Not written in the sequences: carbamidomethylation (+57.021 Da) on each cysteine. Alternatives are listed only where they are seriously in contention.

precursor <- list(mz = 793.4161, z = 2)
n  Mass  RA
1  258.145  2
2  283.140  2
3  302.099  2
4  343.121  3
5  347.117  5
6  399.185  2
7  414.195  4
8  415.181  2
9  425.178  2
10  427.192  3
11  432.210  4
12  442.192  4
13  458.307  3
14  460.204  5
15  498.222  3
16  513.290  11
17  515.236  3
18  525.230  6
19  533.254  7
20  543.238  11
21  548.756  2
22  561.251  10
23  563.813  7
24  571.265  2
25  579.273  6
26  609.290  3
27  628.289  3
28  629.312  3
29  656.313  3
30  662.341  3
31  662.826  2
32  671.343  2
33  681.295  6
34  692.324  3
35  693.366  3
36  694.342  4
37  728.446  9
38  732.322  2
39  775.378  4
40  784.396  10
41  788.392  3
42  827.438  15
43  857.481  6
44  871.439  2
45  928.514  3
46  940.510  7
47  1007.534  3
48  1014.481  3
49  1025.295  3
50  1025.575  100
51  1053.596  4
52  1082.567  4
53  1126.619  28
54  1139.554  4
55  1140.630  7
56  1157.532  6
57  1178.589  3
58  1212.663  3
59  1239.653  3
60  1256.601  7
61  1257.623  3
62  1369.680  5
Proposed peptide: GSDSLTPAEGNVILGR
Certainty: good, 90%
Other candidates: none
Modifications: none; Theoretical neutral mass: 1584.8107 Da; Mass error: +4.3 ppm; Cleavages seen: 7 of 15; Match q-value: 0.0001; Measured neutral mass: 1584.818 Da
Peak identities:
- 347.117: b4
- 399.185: int(TPAE)
- 432.210: a5
- 442.192: b5-H2O
- 458.307: y4
- 460.204: b5
- 513.290: y10++
- 533.254: a6
- 543.238: b6-H2O
- 561.251: b6
- 563.813: y11++
- 728.446: y7
- 857.481: y8
- 928.514: y9
- 1025.575: y10
- 1126.619: y11

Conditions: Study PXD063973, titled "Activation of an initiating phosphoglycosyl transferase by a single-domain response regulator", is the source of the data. The sample was prepared from Myxococcus xanthus DK 1622. The peptides come from proteins digested with trypsin. Mass spectrometer: Orbitrap Exploris 480. Fragmentation method: HCD.